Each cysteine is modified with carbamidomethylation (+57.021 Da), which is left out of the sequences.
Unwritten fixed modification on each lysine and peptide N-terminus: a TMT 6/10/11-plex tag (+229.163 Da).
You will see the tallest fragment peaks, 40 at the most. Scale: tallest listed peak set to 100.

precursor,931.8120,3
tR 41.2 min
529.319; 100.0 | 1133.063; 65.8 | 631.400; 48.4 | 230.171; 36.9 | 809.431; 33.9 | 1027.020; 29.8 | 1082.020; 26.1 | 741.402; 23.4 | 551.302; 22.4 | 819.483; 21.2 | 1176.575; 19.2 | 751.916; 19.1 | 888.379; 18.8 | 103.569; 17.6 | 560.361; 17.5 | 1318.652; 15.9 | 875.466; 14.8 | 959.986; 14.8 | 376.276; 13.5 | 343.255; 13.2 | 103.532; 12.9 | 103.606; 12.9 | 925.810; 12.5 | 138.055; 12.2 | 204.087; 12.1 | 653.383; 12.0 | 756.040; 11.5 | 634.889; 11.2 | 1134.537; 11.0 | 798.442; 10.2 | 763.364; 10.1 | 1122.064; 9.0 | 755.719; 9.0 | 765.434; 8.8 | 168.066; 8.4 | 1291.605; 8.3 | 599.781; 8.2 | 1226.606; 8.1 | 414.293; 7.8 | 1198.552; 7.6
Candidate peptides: unidentified
Neutral mass: 2792.414 Da

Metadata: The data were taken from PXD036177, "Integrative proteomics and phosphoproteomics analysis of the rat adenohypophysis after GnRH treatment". Sample species: Rattus norvegicus. Experimental condition: material: adenohypophysis; multiplexed conditions: negative control and GnRH (gonadorelin) treated. enzyme=trypsin. The fragmentation method was HCD, and the measurements were made on Q Exactive HF.